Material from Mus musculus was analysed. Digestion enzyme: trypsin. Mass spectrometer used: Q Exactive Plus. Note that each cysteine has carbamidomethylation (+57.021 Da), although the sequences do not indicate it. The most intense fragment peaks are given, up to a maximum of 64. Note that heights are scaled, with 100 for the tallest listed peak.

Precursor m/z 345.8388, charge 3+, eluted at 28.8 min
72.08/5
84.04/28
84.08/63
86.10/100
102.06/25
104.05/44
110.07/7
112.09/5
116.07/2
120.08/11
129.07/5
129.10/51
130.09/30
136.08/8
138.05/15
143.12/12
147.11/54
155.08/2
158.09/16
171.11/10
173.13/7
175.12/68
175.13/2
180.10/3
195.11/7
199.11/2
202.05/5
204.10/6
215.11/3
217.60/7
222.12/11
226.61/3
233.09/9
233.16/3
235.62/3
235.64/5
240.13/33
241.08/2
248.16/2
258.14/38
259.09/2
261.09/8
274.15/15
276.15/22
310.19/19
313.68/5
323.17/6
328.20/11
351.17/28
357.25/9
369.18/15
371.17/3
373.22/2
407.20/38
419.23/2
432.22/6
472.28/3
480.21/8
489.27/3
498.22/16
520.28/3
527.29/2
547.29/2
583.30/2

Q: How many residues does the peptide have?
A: A total of 8 residues.

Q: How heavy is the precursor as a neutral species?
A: 1034.495 Da, from (m/z − 1.00728) × 3.

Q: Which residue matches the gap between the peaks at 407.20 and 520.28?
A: The observed gap, 113.08, agrees with the residue mass of leucine or isoleucine (L/I), 113.08.

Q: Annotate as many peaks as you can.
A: 147.11 (y1), 276.15 (y2), 407.20 (y3), 204.10 (y3++), 520.28 (y4), 258.14 (b2), 129.10 (y1-H2O), 130.09 (y1-NH3), 240.13 (b2-H2O), 369.18 (b3-H2O), 498.22 (b4-H2O), 102.06 (a1), 233.09 (internal-ME-CO), 241.08 (internal-EE-H2O), 259.09 (internal-EE), 261.09 (internal-ME), 84.04 (Imm-E-H2O), 84.08 (Imm-K-NH3), 86.10 (Imm-L/I), 104.05 (Imm-M)

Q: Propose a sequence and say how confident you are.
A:
1. EKEELMEK (99%)

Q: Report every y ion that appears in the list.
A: y1, y2, y3 and y4.

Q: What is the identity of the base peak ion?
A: m/z: 86.10 | Ion: Imm-L/I | Description: the immonium ion of leucine or isoleucine

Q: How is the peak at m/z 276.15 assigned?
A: m/z 276.15 = y2; the last 2 residues (EK), charge 1+.

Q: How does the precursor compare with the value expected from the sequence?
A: The computed m/z is 345.8391; the error is therefore -0.8 ppm.